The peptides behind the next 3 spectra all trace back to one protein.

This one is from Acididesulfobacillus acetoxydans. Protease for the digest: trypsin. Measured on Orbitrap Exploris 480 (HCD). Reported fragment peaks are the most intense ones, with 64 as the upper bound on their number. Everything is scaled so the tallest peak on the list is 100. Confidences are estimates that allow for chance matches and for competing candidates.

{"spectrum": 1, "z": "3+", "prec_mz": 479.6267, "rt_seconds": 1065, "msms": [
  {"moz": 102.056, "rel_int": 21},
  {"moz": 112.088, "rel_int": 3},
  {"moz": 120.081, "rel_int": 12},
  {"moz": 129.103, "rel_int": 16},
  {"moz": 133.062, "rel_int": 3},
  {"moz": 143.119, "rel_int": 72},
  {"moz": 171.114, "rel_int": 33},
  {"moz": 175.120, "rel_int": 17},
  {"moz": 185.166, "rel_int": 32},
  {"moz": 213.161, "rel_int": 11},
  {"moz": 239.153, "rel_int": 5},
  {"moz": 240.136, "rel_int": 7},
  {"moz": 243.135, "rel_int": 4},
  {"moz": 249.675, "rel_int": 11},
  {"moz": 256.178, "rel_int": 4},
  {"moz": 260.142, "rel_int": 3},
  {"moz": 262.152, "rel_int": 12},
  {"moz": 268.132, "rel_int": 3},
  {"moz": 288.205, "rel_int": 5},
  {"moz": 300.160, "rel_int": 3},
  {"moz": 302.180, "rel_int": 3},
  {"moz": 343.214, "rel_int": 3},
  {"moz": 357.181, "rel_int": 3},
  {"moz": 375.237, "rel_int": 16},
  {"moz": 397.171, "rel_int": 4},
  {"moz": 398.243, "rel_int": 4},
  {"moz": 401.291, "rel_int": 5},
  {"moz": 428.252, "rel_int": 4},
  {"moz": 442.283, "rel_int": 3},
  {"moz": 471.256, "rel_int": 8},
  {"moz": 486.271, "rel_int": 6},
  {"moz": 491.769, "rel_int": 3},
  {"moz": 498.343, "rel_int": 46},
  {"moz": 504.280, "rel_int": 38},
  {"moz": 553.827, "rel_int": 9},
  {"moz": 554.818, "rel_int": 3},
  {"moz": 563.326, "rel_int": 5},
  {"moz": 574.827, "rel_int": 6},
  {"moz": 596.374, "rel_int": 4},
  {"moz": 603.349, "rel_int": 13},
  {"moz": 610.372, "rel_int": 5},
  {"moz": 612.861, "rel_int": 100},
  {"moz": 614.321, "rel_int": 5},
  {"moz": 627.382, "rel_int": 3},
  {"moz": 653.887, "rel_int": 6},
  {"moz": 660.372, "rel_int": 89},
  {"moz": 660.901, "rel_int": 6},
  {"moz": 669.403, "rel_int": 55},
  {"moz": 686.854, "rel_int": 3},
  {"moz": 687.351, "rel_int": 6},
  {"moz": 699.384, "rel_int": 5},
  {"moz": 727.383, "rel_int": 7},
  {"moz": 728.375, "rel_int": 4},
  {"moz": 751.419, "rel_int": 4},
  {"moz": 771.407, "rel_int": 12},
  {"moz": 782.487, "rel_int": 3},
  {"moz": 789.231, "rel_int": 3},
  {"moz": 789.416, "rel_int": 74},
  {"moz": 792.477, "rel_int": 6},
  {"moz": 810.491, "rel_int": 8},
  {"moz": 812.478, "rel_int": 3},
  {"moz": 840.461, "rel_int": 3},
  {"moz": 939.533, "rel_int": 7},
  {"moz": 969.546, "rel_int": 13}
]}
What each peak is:
- 175.120: y1 +R
- 288.205: y2 +I
- 401.291: y3 +L
- 498.343: y4 +P
- 249.675: y4 2+
- 627.382: y5 +E
- 969.546: y9
- 563.326: y10 2+ +R
- 612.861: y11 2+ +V
- 669.403: y12 2+ +L
- 213.161: b2 +VL
- 810.491: b8
- 939.533: b9 +E
- 554.818: y10-NH3 2+
- 792.477: b8-H2O
- 185.166: a2
- 102.056: immonium E
- 112.088: immonium R-NH3
Rank 1: VLVRPSGTEPLIR (99%)
Probable second peptide in the scan: GLEGVELSR, 2+, precursor 480.26. Ions: b2 171.114, y2 262.152, b3 300.160, b4 357.181, y3 375.237, y4 504.280, y5 603.349, y6 660.372, y7 789.416

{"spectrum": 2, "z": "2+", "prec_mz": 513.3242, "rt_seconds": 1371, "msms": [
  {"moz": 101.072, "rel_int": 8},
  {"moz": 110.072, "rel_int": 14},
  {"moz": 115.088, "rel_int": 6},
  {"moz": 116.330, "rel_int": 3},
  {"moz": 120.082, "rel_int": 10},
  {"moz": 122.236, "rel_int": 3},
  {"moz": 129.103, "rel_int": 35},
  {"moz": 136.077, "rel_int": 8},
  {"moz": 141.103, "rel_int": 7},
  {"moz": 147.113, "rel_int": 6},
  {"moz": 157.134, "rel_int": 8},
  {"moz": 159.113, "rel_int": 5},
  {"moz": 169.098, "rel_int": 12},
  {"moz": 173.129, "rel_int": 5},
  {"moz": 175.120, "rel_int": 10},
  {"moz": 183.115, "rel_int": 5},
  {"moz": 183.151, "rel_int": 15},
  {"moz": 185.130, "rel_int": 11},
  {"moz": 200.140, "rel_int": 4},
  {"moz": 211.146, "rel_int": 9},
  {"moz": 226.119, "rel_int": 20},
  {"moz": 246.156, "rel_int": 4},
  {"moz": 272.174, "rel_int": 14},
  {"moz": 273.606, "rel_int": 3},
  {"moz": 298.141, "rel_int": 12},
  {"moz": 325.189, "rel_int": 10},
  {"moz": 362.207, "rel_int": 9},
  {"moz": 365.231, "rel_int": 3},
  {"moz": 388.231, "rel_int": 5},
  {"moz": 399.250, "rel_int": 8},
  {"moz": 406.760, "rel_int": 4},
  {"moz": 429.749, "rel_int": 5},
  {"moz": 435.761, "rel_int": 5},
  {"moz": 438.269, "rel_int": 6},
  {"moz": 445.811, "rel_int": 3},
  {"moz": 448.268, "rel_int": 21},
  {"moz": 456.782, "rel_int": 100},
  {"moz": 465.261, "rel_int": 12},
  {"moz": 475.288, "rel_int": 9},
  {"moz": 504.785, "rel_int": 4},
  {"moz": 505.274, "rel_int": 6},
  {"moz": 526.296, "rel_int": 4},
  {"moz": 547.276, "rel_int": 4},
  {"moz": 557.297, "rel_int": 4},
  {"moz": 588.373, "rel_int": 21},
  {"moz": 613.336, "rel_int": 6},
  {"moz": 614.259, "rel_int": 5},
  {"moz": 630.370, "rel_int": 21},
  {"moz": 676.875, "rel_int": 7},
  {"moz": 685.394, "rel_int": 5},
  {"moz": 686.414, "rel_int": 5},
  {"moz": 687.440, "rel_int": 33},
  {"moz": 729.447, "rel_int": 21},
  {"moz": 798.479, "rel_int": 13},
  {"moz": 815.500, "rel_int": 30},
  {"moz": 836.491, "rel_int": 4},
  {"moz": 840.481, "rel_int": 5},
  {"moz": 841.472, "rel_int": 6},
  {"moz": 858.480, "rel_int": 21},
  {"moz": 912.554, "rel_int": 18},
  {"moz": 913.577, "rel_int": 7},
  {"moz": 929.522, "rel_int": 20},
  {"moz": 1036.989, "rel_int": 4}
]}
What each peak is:
- 147.113: y1 +K
- 362.207: y3 +NT
- 475.288: y4 +L
- 588.373: y5 +L
- 687.440: y6 +V
- 815.500: y7 +Q
- 912.554: y8 +P
- 456.782: y8 2+
- 211.146: b2 +LP
- 438.269: b4 +QV
- 129.103: y1-H2O
- 798.479: y7-NH3
- 399.250: y7-H2O 2+
- 448.268: y8-NH3 2+
- 183.151: a2
- 226.119: int. PQ
- 325.189: int. PQV
- 101.072: immonium Q
Rank 1: LPQVLLNTK (99%)
Probable second peptide in the scan: AKVIHFDVDPAEVNKNVR, 4+, precursor 513.53. Ions: y1 175.120, b2 200.140, y3 388.231, y5 630.370, y7 858.480, y8 929.522

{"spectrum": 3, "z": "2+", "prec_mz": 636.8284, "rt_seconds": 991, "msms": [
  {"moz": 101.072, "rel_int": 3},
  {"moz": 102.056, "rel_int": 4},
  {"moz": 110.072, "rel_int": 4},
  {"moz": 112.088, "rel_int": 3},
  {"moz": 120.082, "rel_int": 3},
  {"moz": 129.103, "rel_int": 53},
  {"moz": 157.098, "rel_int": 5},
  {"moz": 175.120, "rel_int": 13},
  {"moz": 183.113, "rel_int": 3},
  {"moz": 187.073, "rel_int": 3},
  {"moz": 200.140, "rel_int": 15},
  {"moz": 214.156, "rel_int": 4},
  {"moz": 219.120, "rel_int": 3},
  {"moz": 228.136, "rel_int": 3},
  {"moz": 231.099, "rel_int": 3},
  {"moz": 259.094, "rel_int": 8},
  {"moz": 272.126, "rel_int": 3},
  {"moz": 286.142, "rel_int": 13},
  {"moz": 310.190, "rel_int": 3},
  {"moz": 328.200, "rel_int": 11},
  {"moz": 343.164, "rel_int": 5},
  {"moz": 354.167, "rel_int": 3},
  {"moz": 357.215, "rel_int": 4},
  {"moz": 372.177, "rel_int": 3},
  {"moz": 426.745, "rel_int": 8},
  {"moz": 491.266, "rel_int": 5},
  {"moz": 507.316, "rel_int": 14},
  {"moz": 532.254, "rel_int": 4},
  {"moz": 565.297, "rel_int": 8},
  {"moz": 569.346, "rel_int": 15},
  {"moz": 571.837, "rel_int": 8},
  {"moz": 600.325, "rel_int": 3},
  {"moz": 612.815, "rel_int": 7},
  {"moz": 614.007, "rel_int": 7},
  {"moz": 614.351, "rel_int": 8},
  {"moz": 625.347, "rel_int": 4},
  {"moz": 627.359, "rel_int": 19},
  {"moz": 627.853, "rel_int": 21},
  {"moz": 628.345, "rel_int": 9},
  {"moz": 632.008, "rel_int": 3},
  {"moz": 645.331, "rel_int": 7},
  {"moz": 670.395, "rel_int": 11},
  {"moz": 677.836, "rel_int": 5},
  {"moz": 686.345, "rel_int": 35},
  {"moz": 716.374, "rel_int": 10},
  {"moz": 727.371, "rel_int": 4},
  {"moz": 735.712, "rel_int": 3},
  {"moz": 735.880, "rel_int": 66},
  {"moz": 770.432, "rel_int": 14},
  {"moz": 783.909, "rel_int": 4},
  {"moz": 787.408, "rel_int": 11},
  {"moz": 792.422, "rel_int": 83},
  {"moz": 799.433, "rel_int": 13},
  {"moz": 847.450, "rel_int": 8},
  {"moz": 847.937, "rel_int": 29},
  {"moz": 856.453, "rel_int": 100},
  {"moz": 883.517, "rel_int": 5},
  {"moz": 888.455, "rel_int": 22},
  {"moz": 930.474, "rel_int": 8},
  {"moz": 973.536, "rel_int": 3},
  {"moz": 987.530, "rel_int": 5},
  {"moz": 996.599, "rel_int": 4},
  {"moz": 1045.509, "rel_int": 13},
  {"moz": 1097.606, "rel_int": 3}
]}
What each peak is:
- 175.120: y1 +R
- 532.254: y5
- 645.331: y6 +L
- 716.374: y7 +A
- 787.408: y8 +A
- 888.455: y9 +T
- 987.530: y10 +V
- 157.098: b2 +VG
- 286.142: b3 +E
- 129.103: a2
- 102.056: immonium E
- 112.088: immonium R-NH3
Rank 1: VGEVTAALNGEGR (90%)

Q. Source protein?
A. Phosphoglucosamine mutase (glmM, A0A8S0WEQ4).

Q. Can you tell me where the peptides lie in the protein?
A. LPQVLLNTK (368-376), VGEVTAALNGEGR (393-405), VLVRPSGTEPLIR (406-418).

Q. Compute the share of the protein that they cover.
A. 8%, that is 35 of 449 residues.